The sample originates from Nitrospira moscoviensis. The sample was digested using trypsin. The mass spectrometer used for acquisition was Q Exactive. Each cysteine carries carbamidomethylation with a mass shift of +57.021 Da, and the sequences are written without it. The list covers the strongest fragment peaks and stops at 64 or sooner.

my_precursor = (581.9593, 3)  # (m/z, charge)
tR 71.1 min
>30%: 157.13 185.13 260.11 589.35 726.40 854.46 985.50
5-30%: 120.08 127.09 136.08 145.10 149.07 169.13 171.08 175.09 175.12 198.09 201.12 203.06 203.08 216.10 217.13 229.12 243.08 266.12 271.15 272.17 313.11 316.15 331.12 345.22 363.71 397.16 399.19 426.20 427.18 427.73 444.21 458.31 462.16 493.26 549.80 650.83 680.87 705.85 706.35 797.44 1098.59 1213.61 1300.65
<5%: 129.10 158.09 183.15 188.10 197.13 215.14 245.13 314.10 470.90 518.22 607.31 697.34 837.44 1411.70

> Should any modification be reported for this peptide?
The answer is no.

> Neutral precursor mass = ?
1742.856 Da, which is the difference m/z − 1.00728 multiplied by 3.

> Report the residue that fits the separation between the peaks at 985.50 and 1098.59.
Here the gap is 113.09, a match for leucine or isoleucine (L/I) with its residue mass of 113.08.

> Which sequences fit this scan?
IAMQSDLMGAHMLGIR [99%]

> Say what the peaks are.
157.13 is a2+, 158.09 is y1-NH3+, 175.09 is internal AM-CO, 175.12 is y1+, 185.13 is b2+, 188.10 is internal QS-CO, 198.09 is internal QS-H2O, 201.12 is internal DL-CO, 203.06 is internal SD, 203.08 is internal AM, 216.10 is internal QS, 217.13 is internal LM-CO, 229.12 is internal DL, 245.13 is internal LM, 260.11 is internal MQ, 266.12 is internal GAH, 316.15 is internal SDL, 345.22 is y3+, 363.71 is y6++, 397.16 is internal MGAH, 427.73 is y8++, 444.21 is internal QSDL, 458.31 is y4+, 462.16 is internal MQSD, 493.26 is y9++, 549.80 is y10++, 589.35 is y5+, 607.31 is y11++, 650.83 is y12++, 705.85 is y13-H2O++, 706.35 is y13-NH3++, 726.40 is y6+, 797.44 is y7+, 837.44 is y8-NH3+, 854.46 is y8+, 985.50 is y9+, 1098.59 is y10+, 1213.61 is y11+, 1300.65 is y12+

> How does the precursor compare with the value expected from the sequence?
Theoretical m/z 581.9616; mass error -4.0 ppm.